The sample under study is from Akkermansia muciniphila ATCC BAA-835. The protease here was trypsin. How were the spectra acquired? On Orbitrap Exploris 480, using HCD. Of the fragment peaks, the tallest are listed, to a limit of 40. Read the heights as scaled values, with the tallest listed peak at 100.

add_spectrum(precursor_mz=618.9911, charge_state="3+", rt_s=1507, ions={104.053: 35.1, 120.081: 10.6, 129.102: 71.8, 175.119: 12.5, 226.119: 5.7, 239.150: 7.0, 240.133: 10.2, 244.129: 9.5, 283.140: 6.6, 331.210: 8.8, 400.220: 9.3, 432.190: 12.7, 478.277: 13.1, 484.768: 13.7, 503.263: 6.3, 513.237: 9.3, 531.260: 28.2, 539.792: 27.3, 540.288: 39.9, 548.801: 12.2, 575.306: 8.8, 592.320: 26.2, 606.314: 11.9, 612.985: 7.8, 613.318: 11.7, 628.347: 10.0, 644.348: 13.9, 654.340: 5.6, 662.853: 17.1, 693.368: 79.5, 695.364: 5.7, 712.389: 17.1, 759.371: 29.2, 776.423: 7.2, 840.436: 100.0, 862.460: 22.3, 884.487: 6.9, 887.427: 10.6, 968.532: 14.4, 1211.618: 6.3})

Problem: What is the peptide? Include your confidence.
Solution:
* MGDKVIDQKFTNFGVR (99%)

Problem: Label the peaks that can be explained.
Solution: 175.119 = y1 | 331.210 = y3 | 478.277 = y4 | 592.320 = y5 | 693.368 = y6 | 840.436 = y7 | 968.532 = y8 | 484.768 = y8 2+ | 548.801 = y9 2+ | 1211.618 = y10 | 606.314 = y10 2+ | 662.853 = y11 2+ | 712.389 = y12 2+ | 862.460 = y15 2+ | 575.306 = y15 3+ | 432.190 = b4 | 531.260 = b5 | 644.348 = b6 | 759.371 = b7 | 887.427 = b8 | 539.792 = y9-H2O 2+ | 540.288 = y9-NH3 2+ | 654.340 = y11-NH3 2+ | 503.263 = a5 | 612.985 = p-H2O 3+ | 613.318 = p-NH3 3+ | 244.129 = DK internal | 400.220 = GDKV internal | 104.053 = Imm-M | 120.081 = Imm-F